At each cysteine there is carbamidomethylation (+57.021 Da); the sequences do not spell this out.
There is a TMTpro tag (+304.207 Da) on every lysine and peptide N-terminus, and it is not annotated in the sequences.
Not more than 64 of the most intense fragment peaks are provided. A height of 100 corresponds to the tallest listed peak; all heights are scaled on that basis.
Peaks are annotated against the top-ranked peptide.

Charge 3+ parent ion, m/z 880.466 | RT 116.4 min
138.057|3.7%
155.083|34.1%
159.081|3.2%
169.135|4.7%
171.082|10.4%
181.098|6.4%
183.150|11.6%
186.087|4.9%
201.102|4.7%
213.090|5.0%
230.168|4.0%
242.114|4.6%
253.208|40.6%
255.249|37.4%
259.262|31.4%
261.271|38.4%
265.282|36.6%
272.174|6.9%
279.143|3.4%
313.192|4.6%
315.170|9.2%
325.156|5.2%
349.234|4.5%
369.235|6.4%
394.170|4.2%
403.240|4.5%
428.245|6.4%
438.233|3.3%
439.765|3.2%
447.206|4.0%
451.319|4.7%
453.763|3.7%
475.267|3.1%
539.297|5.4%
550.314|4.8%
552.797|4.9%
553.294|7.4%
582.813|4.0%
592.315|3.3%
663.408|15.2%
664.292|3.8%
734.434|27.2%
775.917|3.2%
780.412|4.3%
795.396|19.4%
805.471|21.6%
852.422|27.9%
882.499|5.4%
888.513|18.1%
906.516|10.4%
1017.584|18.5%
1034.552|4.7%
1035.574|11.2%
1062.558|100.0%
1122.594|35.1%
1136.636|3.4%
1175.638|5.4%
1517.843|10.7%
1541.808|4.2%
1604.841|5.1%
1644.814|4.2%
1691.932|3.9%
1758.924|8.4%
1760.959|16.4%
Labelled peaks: 272.174 y2, 795.396 y7, 852.422 y8, 1062.558 y10, 1175.638 y11, 1604.841 y16, 550.314 b3, 663.408 b4, 734.434 b5, 805.471 b6, 906.516 b7, 1035.574 b8, 1122.594 b9, 888.513 b7-H2O, 242.114 int. SPG, 553.294 int. PGSTLP
Candidate: ASSLAATESPGSTLPIGPPEAEPR
Probability: 99%
Measured neutral mass: 2638.376 Da

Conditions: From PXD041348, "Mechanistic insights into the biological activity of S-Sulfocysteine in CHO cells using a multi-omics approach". The origin of the sample is Cricetulus griseus. Recorded for this sample: run type: fraction series; strain: CHO-K1 GS; material: cells; extract: tryptic peptides, high pH reversed-phase fraction; fraction: fraction 2. Proteolysis was carried out with trypsin. Data acquired on timsTOF Pro.